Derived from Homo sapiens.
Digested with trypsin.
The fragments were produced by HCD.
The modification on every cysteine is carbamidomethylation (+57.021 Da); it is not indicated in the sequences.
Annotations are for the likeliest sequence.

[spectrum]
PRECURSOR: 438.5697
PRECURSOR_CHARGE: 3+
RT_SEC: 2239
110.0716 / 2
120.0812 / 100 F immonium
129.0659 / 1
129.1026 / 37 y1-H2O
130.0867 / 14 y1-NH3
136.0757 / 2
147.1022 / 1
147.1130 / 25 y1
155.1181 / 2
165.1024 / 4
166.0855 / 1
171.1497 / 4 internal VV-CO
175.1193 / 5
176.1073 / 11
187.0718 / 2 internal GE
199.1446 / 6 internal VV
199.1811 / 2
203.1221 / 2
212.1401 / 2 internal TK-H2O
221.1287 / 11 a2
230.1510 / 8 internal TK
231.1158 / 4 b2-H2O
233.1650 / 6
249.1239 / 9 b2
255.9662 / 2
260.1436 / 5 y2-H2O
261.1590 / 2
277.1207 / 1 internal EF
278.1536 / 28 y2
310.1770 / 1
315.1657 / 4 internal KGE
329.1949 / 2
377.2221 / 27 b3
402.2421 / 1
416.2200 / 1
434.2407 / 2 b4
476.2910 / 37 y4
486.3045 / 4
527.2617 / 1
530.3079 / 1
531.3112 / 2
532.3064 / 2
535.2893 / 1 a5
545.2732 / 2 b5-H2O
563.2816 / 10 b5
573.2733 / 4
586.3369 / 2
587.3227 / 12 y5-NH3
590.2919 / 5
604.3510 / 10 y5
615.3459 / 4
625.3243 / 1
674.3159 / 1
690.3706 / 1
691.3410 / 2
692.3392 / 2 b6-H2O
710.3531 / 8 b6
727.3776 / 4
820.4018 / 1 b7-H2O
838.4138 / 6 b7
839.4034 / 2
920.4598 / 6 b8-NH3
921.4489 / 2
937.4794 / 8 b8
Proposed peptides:
1. FTKGEFQVVMK | 99%
Calculated mass: 1312.6849 Da; Explained intensity: 82%; Cleavages seen: 9 of 10; Protein match: Paladin (PALD1, Q9ULE6); Protein positions: 701-711; Precursor neutral mass: 1312.687 Da; Residues the ladder does not order: F1-T2